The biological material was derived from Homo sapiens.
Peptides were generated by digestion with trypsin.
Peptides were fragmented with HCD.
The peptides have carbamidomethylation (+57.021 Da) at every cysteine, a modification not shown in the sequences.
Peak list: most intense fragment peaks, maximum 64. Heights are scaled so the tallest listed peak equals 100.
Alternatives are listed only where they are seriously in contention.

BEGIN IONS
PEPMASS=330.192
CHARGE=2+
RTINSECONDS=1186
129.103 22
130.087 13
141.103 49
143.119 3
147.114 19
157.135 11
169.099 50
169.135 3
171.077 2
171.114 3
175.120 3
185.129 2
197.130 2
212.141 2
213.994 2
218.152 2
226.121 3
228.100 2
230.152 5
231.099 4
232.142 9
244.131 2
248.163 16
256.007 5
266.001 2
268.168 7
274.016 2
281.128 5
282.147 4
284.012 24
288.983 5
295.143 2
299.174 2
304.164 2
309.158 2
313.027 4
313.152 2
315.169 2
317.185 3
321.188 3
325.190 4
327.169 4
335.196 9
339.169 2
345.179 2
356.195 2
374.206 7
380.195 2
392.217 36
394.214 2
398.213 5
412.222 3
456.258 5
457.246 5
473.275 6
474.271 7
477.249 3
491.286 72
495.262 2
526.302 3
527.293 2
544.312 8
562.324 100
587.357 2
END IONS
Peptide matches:
1. PAVGSTK: 99%
Modifications: none
Elemental formula: C28H50N8O10
Explained intensity: 76%
Cleavages seen: 6 of 6
Measured neutral mass: 658.369 Da
Order not shown by the fragments: none
Annotated peaks:
562.324  y6
491.286  y5
169.099  b2
141.103  a2
392.217  y4
129.103  y1-H2O
147.114  y1
248.163  y2
130.087  y1-NH3
335.196  y3
544.312  y6-H2O
268.168  b3
374.206  y4-H2O
473.275  y5-H2O
230.152  y2-H2O
325.190  b4
321.188  parent-H2O(2+)
143.119  internal AV-CO
171.114  internal AV
226.121  internal VGS-H2O
317.185  y3-H2O
412.222  b5
495.262  b6-H2O
394.214  b5-H2O
345.179  internal VGST
315.169  internal AVGS
244.131  internal VGS